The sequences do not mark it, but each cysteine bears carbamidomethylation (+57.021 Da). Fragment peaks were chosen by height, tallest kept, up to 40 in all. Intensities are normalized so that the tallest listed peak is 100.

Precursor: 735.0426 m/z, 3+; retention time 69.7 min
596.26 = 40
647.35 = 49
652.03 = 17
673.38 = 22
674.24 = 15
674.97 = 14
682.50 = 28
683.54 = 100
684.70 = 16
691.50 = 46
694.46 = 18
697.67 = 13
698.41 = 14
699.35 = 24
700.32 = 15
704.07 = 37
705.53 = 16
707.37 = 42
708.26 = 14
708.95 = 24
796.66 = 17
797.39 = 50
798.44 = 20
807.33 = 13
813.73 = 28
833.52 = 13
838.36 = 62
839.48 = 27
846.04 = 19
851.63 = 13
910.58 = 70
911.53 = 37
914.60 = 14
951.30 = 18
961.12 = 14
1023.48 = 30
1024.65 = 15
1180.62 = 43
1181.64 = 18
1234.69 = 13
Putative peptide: VPEGDVTVILN(deam)NLLEGYDNK
Probability correct: 0.55
Runners-up: VPEGDVTVILNN(deam)LLEGYDNK (0.35)
Neutral mass: 2202.106 Da
Fragment matches for the leading candidate:
596.26 = 40 y5
647.35 = 49 y11 2+
652.03 = 17 none
673.38 = 22 none
674.24 = 15 none
674.97 = 14 none
682.50 = 28 none
683.54 = 100 b13 2+
684.70 = 16 none
691.50 = 46 none
694.46 = 18 none
697.67 = 13 none
698.41 = 14 b7
699.35 = 24 none
700.32 = 15 none
704.07 = 37 y12 2+
705.53 = 16 none
707.37 = 42 none
708.26 = 14 none
708.95 = 24 none
796.66 = 17 none
797.39 = 50 b8
798.44 = 20 b8 isotope
807.33 = 13 none
813.73 = 28 none
833.52 = 13 none
838.36 = 62 y7
839.48 = 27 y7 isotope
846.04 = 19 none
851.63 = 13 none
910.58 = 70 b9
911.53 = 37 b9 isotope
914.60 = 14 b17 2+
951.30 = 18 y8
961.12 = 14 none
1023.48 = 30 b10
1024.65 = 15 b10 isotope
1180.62 = 43 y10
1181.64 = 18 y10 isotope
1234.69 = 13 none

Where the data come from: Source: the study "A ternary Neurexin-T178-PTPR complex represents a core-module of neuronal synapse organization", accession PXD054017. Species listed for the study: Mus musculus and Rattus norvegicus. Conditions of this sample: material: brain membrane fraction; treatment: affinity purification with anti-GBRG2; method: Orbitrap Elite, CID top10. Digested with trypsin. Fragment m/z values are accurate only to about 0.5.